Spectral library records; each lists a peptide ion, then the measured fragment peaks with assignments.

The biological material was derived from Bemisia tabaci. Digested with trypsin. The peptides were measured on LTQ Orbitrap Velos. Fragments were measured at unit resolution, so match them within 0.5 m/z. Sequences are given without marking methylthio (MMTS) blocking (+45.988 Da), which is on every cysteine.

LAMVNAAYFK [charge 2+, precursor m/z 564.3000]
BEGIN PEAKS
> 713.4 (100) = y6
> 943.4 (90) = y8
> 472.4 (53) = y8^2
> 812.4 (49) = y7
> 528.3 (21) = y4
> 554.5 (19)
> 457.4 (19) = y3
> 547.4 (18)
> 555.4 (18)
> 551.9 (16)
> 599.4 (16) = y5
> 546.3 (15)
> 415.5 (14) = b4
> 648.6 (12)
> 387.5 (12)
> 663.2 (12)
> 585.4 (11)
> 1014.4 (11) = y9
> 745.2 (11)
> 512.5 (11)
> 714.4 (11) = y6 isotope
> 544.6 (10)
> 316.5 (9)
> 271.4 (9)
> 545.4 (9)
> 671.4 (9) = b7
> 529.3 (9)
> 643.6 (9)
> 185.1 (8) = b2
> 654.4 (8) = b7-NH3
> 557.4 (8)
> 786.4 (8)
> 549.2 (8)
> 536.3 (7)
> 506.7 (7)
> 665.1 (7)
> 656.7 (7)
> 294.4 (7) = y2
> 507.7 (7)
> 981.4 (7) = b9
END PEAKS
Certainty: 0.99

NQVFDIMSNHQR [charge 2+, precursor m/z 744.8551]
BEGIN PEAKS
> 736.4 (100)
> 1147.4 (68) = y9
> 772.3 (55) = y6
> 641.3 (47) = y5
> 727.5 (46)
> 1000.3 (42) = y8
> 885.3 (38) = y7
> 1148.4 (38) = y9 isotope
> 624.0 (38) = y10^2
> 1246.4 (25) = y10
> 342.4 (22) = b3
> 773.3 (17) = y6 isotope
> 604.2 (15) = b5
> 1001.3 (15) = y8 isotope
> 642.3 (14) = y5 isotope
> 886.4 (14) = y7 isotope
> 243.1 (13) = b2
> 1247.4 (12) = y10 isotope
> 554.2 (12) = y4
> 693.0 (11)
> 717.4 (11) = b6
> 601.4 (11)
> 440.4 (11) = y3
> 637.5 (10)
> 905.6 (10)
> 1186.4 (10) = b10
> 728.3 (10)
> 303.4 (8) = y2
> 679.1 (8)
> 700.3 (8) = b6-NH3
> 718.5 (8)
> 688.1 (7) = y11^2
> 709.4 (7)
> 574.4 (7) = y9^2
> 1314.4 (6) = b11
> 848.3 (6) = b7
> 735.1 (6)
> 1130.3 (6) = y9-NH3
> 755.4 (5) = y6-NH3
> 587.2 (5) = b5-NH3
END PEAKS
Certainty: 0.99